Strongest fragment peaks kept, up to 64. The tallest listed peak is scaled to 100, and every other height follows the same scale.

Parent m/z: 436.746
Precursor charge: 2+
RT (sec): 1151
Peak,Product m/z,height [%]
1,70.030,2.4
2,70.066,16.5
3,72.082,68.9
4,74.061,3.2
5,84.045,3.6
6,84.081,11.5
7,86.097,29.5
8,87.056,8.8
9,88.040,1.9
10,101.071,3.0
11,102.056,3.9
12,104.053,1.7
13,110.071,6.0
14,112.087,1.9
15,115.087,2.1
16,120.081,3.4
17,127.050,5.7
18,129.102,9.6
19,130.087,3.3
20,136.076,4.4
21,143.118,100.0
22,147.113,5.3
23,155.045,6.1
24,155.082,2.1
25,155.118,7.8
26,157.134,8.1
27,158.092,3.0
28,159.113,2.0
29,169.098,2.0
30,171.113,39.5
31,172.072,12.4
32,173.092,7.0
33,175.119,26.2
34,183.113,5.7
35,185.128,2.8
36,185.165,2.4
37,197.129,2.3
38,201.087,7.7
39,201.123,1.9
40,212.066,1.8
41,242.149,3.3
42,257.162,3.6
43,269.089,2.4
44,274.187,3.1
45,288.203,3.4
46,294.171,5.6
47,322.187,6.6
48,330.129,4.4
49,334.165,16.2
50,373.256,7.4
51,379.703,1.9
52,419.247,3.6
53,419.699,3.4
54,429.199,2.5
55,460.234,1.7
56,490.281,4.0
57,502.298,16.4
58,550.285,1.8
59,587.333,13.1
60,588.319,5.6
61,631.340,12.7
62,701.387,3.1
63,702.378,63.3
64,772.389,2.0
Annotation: {"imm V": 72.082, "imm E-H2O": 84.045, "imm E": 102.056, "imm R-NH3": 112.087, "a2": 143.118, "y1-NH3": 158.092, "b2": 171.113, "internal-AE-CO": 173.092, "y1": 175.119, "internal-AE": 201.087, "b3": 242.149, "y2-NH3": 257.162, "y2": 274.187, "internal-AEE": 330.129, "y3": 373.256, "internal-VAEE": 429.199, "y4": 502.298, "y5": 631.340, "y6": 702.378}
Putative IDs:
1. AVAEEVVR (near certain)
Calculated monoisotopic mass: 871.4763 Da
Explained intensity: 60%
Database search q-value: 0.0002
From protein: histidine kinase (MXAN_3290, Q1D784)
Protein positions: 243-250
Taxon: Myxococcus xanthus

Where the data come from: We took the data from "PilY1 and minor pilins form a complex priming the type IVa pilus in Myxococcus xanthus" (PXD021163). The sample derives from Myxococcus xanthus DK 1622. The proteins were cleaved with trypsin. These spectra were measured on Q Exactive.